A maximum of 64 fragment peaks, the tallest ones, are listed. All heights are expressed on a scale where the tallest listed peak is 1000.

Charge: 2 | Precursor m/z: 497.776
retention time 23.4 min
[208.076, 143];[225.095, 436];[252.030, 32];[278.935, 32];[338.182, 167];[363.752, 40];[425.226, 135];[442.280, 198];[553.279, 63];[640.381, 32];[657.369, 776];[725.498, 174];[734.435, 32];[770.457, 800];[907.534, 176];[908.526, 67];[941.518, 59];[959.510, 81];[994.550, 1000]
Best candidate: SHLSQPAVR
Confidence: 90%
Other candidates: none
Calculated monoisotopic mass: 993.5356 Da; Matched intensity: 77%; Bond coverage: 3 of 8; Neutral mass: 993.537 Da; Stretches of unproven order: S1-H2, S4-Q5, P6-R9
Fragment annotation: 442.280 y4, 657.369 y6, 770.457 y7, 225.095 b2, 338.182 b3, 553.279 b5, 994.550 precursor

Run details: Organism of origin: Xenopus laevis. The sample: material: chromatin immunoprecipitate from sperm nuclei replicated in egg extract; extract: formaldehyde cross-linked chromatin immunoprecipitation, in-gel tryptic digest. The proteins were cleaved with trypsin. The peptides were measured on TripleTOF 4600.